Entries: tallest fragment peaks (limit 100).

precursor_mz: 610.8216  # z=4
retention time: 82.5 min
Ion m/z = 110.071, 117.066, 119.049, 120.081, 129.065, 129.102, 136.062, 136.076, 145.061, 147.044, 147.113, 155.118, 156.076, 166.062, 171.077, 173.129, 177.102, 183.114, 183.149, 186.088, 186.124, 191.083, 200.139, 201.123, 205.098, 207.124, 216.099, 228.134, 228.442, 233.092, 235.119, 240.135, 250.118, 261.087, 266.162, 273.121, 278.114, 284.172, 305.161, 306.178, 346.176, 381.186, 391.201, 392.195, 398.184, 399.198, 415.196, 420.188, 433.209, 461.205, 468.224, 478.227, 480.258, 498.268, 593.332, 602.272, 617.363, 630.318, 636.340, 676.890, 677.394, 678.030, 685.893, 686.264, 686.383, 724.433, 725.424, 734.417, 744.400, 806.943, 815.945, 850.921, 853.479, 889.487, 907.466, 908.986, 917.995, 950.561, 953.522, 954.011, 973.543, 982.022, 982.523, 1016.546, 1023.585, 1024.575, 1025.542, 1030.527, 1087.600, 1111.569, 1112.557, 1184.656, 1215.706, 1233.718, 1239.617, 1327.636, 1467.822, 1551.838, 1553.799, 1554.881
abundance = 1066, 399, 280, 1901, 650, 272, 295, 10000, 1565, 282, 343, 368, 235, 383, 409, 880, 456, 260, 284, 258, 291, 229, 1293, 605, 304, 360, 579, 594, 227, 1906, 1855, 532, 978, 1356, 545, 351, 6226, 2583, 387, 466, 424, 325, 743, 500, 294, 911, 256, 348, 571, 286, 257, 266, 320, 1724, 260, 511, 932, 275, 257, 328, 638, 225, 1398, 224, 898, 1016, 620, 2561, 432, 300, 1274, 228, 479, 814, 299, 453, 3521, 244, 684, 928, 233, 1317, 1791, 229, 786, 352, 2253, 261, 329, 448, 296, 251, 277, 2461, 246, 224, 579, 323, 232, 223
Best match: YNLSGAGFYPHPIGLELLVDHK
Reliability: 99%
Molecular formula: C115H170N28O31; Monoisotopic mass: 2439.2587 Da; Matched intensity: 79%; Precursor neutral mass: 2439.257 Da; Specificity: one end was not made by the enzyme
Annotated peaks: 110.071 [immonium H] | 117.066 [SG-CO internal] | 120.081 [immonium F] | 129.065 [GA internal] | 129.102 [y1-H2O] | 136.076 [immonium Y] | 145.061 [SG internal] | 147.113 [y1] | 173.129 [LS-CO internal] | 177.102 [GF-CO internal] | 183.114 [LS-H2O internal] | 186.088 [GAG internal] | 200.139 [NL-CO internal] | 201.123 [LS internal] | 205.098 [GF internal] | 207.124 [PH-CO internal] | 216.099 [SGA internal] | 228.134 [NL internal] | 235.119 [PH internal] | 250.118 [a2] | 261.087 [b2-NH3] | 266.162 [y2-H2O] | 273.121 [SGAG internal] | 278.114 [b2] | 284.172 [y2] | 306.178 [y5++] | 381.186 [y3-H2O] | 391.201 [b3] | 398.184 [YPH internal] | 399.198 [y3] | 461.205 [b4-NH3] | 478.227 [b4] | 480.258 [y4-H2O] | 498.268 [y4] | 593.332 [y15+++] | 617.363 [y11++] | 676.890 [y12-H2O++] | 685.893 [y12++] | 724.433 [y6] | 725.424 [y13-H2O++] | 734.417 [y13++] | 806.943 [y14-H2O++] | 815.945 [y14++] | 853.479 [y7] | 889.487 [y15++] | 908.986 [y16-H2O++] | 917.995 [y16++] | 953.522 [y17++] | 982.022 [y18++] | 982.523 [y18++ M+1] | 1016.546 [y19-H2O++] | 1023.585 [y9] | 1025.542 [y19++] | 1215.706 [y11-H2O] | 1233.718 [y11] | 1467.822 [y13]

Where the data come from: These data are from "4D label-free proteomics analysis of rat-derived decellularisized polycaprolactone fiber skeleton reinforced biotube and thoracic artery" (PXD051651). Biological source: Rattus norvegicus. The sample: material: decellularized polycaprolactone fiber reinforced biotube. Proteins were proteolysed with trypsin. Spectra were acquired by HCD fragmentation; the instrument was Orbitrap Fusion.